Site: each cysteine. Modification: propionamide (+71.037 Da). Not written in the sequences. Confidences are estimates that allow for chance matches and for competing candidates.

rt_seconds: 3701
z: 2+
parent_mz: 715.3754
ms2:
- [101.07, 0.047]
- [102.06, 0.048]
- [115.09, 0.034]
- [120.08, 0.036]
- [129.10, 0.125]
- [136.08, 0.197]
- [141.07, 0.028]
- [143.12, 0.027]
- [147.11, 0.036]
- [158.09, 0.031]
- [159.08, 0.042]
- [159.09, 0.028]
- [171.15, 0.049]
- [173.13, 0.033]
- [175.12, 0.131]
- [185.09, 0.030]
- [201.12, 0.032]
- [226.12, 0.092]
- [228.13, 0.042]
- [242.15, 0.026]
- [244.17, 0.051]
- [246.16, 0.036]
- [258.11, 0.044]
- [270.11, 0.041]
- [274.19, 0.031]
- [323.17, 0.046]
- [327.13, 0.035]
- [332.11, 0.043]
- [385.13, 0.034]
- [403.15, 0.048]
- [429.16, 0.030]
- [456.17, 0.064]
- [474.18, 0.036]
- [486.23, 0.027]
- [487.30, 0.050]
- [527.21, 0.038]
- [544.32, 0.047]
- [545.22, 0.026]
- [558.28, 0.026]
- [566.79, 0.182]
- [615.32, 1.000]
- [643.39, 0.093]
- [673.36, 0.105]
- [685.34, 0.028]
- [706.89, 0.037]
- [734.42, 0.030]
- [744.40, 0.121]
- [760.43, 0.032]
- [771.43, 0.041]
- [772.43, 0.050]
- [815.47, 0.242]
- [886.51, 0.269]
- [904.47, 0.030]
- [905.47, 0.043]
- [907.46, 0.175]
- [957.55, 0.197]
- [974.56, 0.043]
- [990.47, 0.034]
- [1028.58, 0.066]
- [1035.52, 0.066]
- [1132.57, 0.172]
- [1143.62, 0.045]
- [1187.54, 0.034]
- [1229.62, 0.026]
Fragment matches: 175.12 (y1 +R), 246.16 (y2 +A), 673.36 (y6), 744.40 (y7 +A), 907.46 (y8 +Y), 1035.52 (y9 +Q), 1132.57 (y10 +P), 566.79 (y10 2+), 1229.62 (y11 +P), 615.32 (y11 2+), 201.12 (b2 +LS), 158.09 (y1-NH3), 558.28 (y10-NH3 2+), 173.13 (a2), 185.09 (internal SP), 226.12 (internal PQ), 242.15 (internal IQ), 258.11 (internal AGE), 323.17 (internal PPQ), 486.23 (internal PPQY), 101.07 (Q immonium), 102.06 (E immonium), 136.08 (Y immonium)
Putative peptide: LSPPQYAGEIQAR
Confidence in the match: secure, 99%
PTMs: none; Chemical formula: C63H100N18O20; Monoisotopic mass: 1428.7361 Da; Mass error: +0.1 ppm; Explained intensity: 54%; Protein match: Uncharacterized protein (PANT1444_LOCUS9514, A0A7S0EJT5); Residues whose order the peaks leave open: L1-S2, G8-Q11

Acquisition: Conditions of this sample: method: Q Exactive HF. The sample was digested using trypsin. Note that fragmentation was by HCD.